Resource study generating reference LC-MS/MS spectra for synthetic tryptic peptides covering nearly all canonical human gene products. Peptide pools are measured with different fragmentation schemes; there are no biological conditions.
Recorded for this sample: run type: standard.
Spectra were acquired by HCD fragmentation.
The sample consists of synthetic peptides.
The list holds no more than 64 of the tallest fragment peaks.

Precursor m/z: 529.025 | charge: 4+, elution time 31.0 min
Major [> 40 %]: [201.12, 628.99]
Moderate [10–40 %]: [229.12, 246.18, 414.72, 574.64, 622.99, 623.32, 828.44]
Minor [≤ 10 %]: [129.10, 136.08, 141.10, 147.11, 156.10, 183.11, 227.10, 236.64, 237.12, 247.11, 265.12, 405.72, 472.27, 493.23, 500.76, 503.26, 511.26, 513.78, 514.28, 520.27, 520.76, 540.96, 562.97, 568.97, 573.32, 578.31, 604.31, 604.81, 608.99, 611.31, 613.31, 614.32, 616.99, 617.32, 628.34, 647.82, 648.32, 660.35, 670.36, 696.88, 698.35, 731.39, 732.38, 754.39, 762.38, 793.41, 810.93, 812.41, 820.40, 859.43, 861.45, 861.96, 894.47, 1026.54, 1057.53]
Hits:
1. DIYTIDHTKPTPASTPEVK | 0.99
Mods: none
Intensity explained: 73%
Backbone bonds with an ion: 14 of 18
Order not shown by the fragments: D1-I2, T8-K9, P10-T11, P16-E17
Assigned peaks: {"y1-H2O": 129.10, "immonium Y": 136.08, "y1": 147.11, "a2": 201.12, "internal PE": 227.10, "b2": 229.12, "y4++": 236.64, "internal YT-CO": 237.12, "y2": 246.18, "internal YT-H2O": 247.11, "internal YT": 265.12, "y8-H2O++": 405.72, "y8++": 414.72, "y4": 472.27, "b4": 493.23, "y14+++": 503.26, "y10++": 513.78, "y15+++": 540.96, "y5": 573.32, "y16+++": 574.64, "y12++": 628.34, "y17+++": 628.99, "y6": 660.35, "y13++": 696.88, "y7": 731.39, "y14++": 754.39, "y15++": 810.93, "b15-H2O++": 812.41, "y8": 828.44, "y16++": 861.45, "y10": 1026.54}